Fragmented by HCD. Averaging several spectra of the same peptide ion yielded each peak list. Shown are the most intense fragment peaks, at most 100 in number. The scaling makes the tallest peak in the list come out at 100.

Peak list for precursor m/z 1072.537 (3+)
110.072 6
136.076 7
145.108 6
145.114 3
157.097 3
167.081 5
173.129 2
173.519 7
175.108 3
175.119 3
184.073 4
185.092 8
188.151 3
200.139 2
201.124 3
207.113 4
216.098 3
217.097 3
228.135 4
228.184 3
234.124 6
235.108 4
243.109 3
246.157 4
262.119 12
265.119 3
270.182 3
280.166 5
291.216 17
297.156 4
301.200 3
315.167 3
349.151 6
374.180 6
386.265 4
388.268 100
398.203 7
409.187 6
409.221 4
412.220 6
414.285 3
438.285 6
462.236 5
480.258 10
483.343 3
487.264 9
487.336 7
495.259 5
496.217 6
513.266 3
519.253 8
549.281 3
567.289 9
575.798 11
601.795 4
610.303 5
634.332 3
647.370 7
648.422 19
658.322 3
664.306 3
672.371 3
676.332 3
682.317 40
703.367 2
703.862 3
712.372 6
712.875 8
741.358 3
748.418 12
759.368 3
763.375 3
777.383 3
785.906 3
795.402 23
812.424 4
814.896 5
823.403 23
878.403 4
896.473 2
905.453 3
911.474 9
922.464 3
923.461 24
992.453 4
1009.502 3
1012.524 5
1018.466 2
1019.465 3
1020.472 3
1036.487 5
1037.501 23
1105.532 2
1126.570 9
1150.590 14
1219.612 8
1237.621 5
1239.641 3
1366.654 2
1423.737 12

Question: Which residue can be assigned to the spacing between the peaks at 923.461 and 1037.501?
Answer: Difference 114.040, in line with asparagine (N) (residue mass 114.043).

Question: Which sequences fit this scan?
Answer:
- (itraq4)-TYASDLQNLSFNFFPSINTYTC(cam)VPK(itraq4) (prob. 99%)

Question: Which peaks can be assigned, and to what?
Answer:
291.22 → y1+
388.27 → y2+
487.34 → y3+
647.37 → y4+
748.42 → y5+
911.47 → y6+
1012.52 → y7+
1126.57 → y8+
1423.74 → y11+
712.37 → y11++
785.91 → y12++
246.16 → b1+
409.22 → b2+
480.26 → b3+
567.29 → b4+
682.32 → b5+
795.40 → b6+
923.46 → b7+
1037.50 → b8+
1150.59 → b9+
1237.62 → b10+
703.37 → y11-H2O++
703.86 → y11-NH3++
549.28 → b4-H2O+
664.31 → b5-H2O+
777.38 → b6-H2O+
905.45 → b7-H2O+
1020.47 → b8-NH3+
1219.61 → b10-H2O+
1009.50 → a8+
157.10 → internal PS-CO
167.08 → internal PS-H2O
173.13 → internal LS-CO
185.09 → internal PS
200.14 → internal NL-CO
201.12 → internal LS
207.11 → internal YA-CO
216.10 → internal NT
228.14 → internal NL
234.12 → internal FN-CO
235.11 → internal YA
243.11 → internal QN
262.12 → internal FN
265.12 → internal TY
297.16 → internal NLS-H2O
315.17 → internal NLS
349.15 → internal SFN
409.19 → internal FNF
412.22 → internal PSIN
462.24 → internal NLSF
496.22 → internal SFNF
513.27 → internal PSINT
676.33 → internal PSINTY
136.08 → imm. Y
145.11 → cleaved tag
712.88 → y11++ iso1

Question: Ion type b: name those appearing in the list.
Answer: b1, b2, b3, b4, b5, b6, b7, b8, b9 and b10.

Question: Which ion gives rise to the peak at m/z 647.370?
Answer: Ion: y4+. m/z: 647.370. Corresponds to the last 4 residues (CVPK), charge 1+.

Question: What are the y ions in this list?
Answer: y1, y2, y3, y4, y5, y6, y7, y8, y11 and y12.